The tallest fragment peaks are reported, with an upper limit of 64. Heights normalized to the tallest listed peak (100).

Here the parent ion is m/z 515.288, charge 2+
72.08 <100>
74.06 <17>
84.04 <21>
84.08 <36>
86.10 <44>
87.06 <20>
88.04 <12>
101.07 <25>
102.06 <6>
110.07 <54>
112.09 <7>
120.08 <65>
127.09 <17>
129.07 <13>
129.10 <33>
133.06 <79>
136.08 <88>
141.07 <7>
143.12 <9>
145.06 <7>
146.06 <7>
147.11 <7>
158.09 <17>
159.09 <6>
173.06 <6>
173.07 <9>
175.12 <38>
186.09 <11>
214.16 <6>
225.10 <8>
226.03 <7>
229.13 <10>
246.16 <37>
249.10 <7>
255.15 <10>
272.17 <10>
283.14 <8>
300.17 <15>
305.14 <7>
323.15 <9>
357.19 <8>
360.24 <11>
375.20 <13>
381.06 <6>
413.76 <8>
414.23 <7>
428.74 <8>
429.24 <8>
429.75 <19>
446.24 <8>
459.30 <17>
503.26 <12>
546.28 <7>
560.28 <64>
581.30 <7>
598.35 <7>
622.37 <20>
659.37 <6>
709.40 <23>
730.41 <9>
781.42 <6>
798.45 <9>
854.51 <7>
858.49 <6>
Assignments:
y1 +N: 133.06
y5: 546.28
y6 +L: 659.37
y7 +A: 730.41
b2 +AG: 129.07
b3 +K[Carbamyl]: 300.17
b8: 798.45
b3-NH3: 283.14
b7-H2O: 709.40
b8-NH3: 781.42
a2: 101.07
a3: 272.17
int(KDAV): 414.23
imm V: 72.08
imm K-NH3: 84.08
imm L/I: 86.10
imm N: 87.06
imm D: 88.04
Potential peptides:
1. AGK[Carbamyl]ALKDAVN (probable, 85%)
Mods: carbamylation on K3
Formula: C43H76N14O15
Bond coverage: 6 of 9
Residues whose order the peaks leave open: A1-G2, K6-A8

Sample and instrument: Protease for the digest: trypsin. The instrument was Q Exactive HF, and the fragmentation method was HCD.